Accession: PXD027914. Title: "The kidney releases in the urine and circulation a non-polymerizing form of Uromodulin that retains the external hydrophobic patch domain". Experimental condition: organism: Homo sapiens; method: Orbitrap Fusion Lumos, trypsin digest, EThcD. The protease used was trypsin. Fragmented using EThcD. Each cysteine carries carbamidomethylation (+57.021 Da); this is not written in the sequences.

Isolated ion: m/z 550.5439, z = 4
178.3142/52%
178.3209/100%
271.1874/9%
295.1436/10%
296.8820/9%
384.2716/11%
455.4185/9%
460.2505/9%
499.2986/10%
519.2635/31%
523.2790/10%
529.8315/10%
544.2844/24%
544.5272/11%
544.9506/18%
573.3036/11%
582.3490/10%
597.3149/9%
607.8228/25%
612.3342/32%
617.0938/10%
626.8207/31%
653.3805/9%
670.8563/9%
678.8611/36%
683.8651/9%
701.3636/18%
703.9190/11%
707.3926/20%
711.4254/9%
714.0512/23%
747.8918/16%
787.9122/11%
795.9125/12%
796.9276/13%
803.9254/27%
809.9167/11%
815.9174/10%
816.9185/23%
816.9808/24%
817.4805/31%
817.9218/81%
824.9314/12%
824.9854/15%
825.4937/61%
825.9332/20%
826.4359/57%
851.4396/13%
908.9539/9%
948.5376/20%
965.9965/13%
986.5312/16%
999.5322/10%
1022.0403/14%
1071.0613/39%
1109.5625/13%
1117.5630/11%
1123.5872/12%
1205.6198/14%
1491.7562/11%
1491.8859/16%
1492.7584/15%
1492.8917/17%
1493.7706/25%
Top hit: RPIDAHQLEHWFANPLVR (confidence 0.99)
PTMs: none
Chemical formula: C101H151N31O25
Calculated mass: 2198.1497 Da
Matched intensity: 24%
Cleavages seen: 11 of 17
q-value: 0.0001
Measured neutral mass: 2198.146 Da
Assigned peaks:
271.1874: c2
384.2716: c3
499.2986: c4
544.2844: z13(3+)
573.3036: y14(3+)
582.3490: z5
607.8228: c10(2+)
626.8207: z10(2+)
653.3805: z6
707.3926: c6
809.9167: c13(2+)
815.9174: z13(2+)
851.4396: z14(2+)
908.9539: z15(2+)
948.5376: c8
986.5312: z8
1022.0403: y17(2+)
1123.5872: z9
1492.7584: y12-NH3
1493.7706: z12